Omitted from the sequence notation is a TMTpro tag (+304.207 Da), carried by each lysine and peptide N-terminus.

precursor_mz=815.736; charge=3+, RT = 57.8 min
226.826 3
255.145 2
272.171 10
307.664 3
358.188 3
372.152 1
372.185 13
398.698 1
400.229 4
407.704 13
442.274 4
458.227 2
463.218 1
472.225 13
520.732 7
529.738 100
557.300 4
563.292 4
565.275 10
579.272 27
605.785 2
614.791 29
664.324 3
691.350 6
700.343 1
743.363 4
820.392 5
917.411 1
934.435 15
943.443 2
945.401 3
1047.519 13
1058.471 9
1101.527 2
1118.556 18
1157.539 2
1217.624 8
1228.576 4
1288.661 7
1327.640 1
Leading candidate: HDGEAEDVAVALNEQYQPR, 0.99
Modified residues: only the fixed ones
Molecular formula: C98[13C]7H162N28[15N]2O37
Calculated monoisotopic mass: 2444.1893 Da
Intensity explained: 94%
Cleavages seen: 17 of 18
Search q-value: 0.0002
Precursor neutral mass: 2444.186 Da
Annotated peaks: y2-17 at 255.145 | y2 at 272.171 | b3^2 at 307.664 | internal NEQ at 372.152 | b4^2 at 372.185 | b5-18^2 at 398.698 | y3 at 400.229 | b5^2 at 407.704 | b1 at 442.274 | b6-18^2 at 463.218 | b6^2 at 472.225 | b7-18^2 at 520.732 | b7^2 at 529.738 | b2 at 557.300 | y4 at 563.292 | b8^2 at 579.272 | b9-18^2 at 605.785 | b9^2 at 614.791 | b10^2 at 664.324 | y5 at 691.350 | b4 at 743.363 | y6 at 820.392 | y7-17 at 917.411 | y7 at 934.435 | b6 at 943.443 | y8 at 1047.519 | b7 at 1058.471 | y9-17 at 1101.527 | y9 at 1118.556 | b8 at 1157.539 | y10 at 1217.624 | b9 at 1228.576 | y11 at 1288.661 | b10 at 1327.640

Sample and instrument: Peptides were generated by digestion with trypsin. Note that the instrument was Orbitrap Fusion Lumos.